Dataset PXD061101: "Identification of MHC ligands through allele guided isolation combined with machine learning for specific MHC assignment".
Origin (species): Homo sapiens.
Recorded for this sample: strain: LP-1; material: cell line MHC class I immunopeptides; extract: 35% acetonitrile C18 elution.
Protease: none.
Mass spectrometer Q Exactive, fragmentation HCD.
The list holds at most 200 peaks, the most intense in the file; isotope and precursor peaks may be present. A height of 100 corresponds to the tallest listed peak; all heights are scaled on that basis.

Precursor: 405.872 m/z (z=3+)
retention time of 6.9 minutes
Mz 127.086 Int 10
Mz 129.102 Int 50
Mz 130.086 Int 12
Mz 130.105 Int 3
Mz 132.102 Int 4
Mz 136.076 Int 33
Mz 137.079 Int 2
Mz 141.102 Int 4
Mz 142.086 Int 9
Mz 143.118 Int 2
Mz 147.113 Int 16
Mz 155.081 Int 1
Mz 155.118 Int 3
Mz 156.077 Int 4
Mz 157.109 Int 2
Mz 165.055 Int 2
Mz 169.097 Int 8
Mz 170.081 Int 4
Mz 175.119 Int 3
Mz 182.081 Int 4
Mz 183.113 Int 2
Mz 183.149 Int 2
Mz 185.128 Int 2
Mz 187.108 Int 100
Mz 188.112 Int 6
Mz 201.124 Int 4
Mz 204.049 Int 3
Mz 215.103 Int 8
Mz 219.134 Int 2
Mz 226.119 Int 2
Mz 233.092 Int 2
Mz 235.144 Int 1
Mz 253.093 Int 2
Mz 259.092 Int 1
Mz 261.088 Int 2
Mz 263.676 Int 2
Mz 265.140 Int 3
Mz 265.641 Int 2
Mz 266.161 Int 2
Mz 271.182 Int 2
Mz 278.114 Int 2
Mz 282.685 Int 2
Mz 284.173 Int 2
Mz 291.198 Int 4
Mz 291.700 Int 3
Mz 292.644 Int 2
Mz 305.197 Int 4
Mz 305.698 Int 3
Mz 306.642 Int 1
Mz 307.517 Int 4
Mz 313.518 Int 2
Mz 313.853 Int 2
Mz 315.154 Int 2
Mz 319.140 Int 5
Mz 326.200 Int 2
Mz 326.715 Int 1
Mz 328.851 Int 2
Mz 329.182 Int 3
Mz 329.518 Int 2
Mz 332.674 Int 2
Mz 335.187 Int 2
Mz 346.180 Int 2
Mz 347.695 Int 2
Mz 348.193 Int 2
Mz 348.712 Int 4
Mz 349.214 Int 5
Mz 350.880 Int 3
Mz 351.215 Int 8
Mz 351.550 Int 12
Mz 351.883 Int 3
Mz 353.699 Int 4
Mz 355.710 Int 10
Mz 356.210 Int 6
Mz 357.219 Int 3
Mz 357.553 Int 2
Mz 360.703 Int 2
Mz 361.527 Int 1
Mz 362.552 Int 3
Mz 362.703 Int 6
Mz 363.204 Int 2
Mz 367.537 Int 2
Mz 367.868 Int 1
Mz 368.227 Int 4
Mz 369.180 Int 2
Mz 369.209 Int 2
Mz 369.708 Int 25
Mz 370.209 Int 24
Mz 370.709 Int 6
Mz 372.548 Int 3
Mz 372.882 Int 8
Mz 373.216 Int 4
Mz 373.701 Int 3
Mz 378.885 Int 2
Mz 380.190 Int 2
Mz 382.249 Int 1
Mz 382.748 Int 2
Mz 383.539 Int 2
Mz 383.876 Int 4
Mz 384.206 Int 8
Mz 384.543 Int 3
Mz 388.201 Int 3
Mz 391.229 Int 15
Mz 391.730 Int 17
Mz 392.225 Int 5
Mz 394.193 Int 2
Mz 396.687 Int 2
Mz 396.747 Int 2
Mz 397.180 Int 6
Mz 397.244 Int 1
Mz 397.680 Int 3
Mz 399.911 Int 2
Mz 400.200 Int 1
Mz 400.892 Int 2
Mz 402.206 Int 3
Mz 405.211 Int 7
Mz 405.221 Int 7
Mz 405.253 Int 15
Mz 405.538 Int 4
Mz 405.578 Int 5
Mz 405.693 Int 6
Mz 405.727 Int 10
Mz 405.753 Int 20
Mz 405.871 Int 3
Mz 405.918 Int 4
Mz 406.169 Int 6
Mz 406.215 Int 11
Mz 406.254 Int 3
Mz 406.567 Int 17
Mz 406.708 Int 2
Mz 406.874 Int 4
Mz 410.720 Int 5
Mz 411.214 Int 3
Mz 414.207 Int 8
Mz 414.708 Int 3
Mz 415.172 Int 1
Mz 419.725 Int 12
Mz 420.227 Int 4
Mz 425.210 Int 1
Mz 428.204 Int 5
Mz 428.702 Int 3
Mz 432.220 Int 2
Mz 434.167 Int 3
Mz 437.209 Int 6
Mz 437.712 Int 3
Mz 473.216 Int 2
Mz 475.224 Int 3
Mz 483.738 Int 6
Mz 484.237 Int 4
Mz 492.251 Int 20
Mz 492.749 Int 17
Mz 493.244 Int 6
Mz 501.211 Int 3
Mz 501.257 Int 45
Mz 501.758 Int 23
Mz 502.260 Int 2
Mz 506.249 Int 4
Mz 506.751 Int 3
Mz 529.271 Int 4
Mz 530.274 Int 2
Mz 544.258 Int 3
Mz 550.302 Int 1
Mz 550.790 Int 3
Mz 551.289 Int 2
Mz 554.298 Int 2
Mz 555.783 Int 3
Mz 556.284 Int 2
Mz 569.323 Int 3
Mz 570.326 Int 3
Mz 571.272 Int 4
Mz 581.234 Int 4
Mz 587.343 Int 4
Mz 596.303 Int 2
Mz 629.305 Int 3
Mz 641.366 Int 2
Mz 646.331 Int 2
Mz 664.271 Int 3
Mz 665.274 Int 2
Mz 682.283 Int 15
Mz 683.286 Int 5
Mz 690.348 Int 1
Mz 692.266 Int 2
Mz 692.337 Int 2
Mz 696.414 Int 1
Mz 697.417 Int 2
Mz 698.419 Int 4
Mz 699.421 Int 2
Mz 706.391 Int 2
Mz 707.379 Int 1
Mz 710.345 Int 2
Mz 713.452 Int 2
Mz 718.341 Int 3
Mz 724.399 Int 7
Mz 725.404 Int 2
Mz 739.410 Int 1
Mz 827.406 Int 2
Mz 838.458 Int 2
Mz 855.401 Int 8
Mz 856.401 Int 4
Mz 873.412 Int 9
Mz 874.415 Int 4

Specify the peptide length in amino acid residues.
A total of 9 residues.

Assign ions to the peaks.
147.11 [y1 +K]; 284.17 [y2 +H]; 587.34 [y4 +RF]; 724.40 [y5 +H]; 362.70 [y5++]; 419.73 [y6++ +N]; 501.26 [y7++ +Y]; 550.79 [y8++ +V]; 215.10 [b2 +DV]; 129.10 [y1-H2O]; 130.09 [y1-NH3]; 266.16 [y2-H2O]; 707.38 [y5-NH3]; 411.21 [y6-NH3++]; 187.11 [a2]; 400.20 [prec-NH3+++]; 405.87 [prec+++]; 415.17 [int. YNH]; 571.27 [int. YNHR]; 136.08 [imm. Y]; 130.11 [y1-H2O iso1]; 137.08 [imm. Y iso1]; 188.11 [a2 iso1]; 363.20 [y5++ iso1]; 420.23 [y6++ iso1]; 501.76 [y7++ iso1]; 502.26 [y7++ iso2]; 551.29 [y8++ iso1]; 725.40 [y5 iso1]

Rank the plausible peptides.
DVYNHRFHK
Match confidence: 99%

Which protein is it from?
Ubiquitin carboxyl-terminal hydrolase 4 (USP4, Q13107), residues 537 to 545.

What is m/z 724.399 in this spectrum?
The ion y5 gives the peak at m/z 724.399; it corresponds to the last 5 residues (HRFHK), charge 1+.

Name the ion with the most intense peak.
The ion a2 accounts for m/z 187.108: the first 2 residues (DV), charge 1+, minus CO.

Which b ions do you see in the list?
b2.